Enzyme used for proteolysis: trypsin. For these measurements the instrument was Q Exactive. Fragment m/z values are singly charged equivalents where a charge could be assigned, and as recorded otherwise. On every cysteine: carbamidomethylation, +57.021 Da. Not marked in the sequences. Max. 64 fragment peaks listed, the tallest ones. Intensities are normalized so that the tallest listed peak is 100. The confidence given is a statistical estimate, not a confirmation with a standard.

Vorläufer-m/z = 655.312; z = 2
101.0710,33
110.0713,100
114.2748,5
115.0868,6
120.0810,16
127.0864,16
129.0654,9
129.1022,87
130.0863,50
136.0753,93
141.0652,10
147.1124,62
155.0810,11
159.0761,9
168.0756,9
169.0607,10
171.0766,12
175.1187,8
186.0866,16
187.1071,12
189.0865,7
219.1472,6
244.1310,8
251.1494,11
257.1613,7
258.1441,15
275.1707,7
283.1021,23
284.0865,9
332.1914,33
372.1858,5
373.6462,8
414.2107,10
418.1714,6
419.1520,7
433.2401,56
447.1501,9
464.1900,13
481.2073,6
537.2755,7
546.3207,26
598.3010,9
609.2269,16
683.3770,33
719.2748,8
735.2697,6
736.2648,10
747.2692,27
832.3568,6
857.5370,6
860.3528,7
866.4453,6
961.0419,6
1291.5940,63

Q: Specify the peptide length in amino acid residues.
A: 11 residues.

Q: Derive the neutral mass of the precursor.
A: From (m/z − 1.00728) × 2 we get 1308.609 Da.

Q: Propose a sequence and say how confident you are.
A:
* QGDYYHITGQK (99%)

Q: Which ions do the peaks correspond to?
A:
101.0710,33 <a1>
110.0713,100 <immonium H>
114.2748,5 <unassigned>
115.0868,6 <unassigned>
120.0810,16 <unassigned>
127.0864,16 <unassigned>
129.0654,9 <unassigned>
129.1022,87 <y1-H2O>
130.0863,50 <y1-NH3>
136.0753,93 <immonium Y>
141.0652,10 <internal-TG-H2O>
147.1124,62 <y1>
155.0810,11 <unassigned>
159.0761,9 <internal-TG>
168.0756,9 <b2-H2O>
169.0607,10 <b2-NH3>
171.0766,12 <unassigned>
175.1187,8 <unassigned>
186.0866,16 <b2>
187.1071,12 <unassigned>
189.0865,7 <unassigned>
219.1472,6 <unassigned>
244.1310,8 <unassigned>
251.1494,11 <internal-HI>
257.1613,7 <y2-H2O>
258.1441,15 <y2-NH3>
275.1707,7 <y2>
283.1021,23 <b3-H2O>
284.0865,9 <b3-NH3>
332.1914,33 <y3>
372.1858,5 <unassigned>
373.6462,8 <b6-H2O++>
414.2107,10 <internal-YHI>
418.1714,6 <unassigned>
419.1520,7 <unassigned>
433.2401,56 <y4>
447.1501,9 <b4-NH3>
464.1900,13 <internal-YYH>
481.2073,6 <b8-NH3++>
537.2755,7 <unassigned>
546.3207,26 <y5>
598.3010,9 <unassigned>
609.2269,16 <b5-H2O>
683.3770,33 <y6>
719.2748,8 <unassigned>
735.2697,6 <unassigned>
736.2648,10 <unassigned>
747.2692,27 <b6-NH3>
832.3568,6 <unassigned>
857.5370,6 <unassigned>
860.3528,7 <b7-NH3>
866.4453,6 <unassigned>
961.0419,6 <unassigned>
1291.5940,63 <unassigned>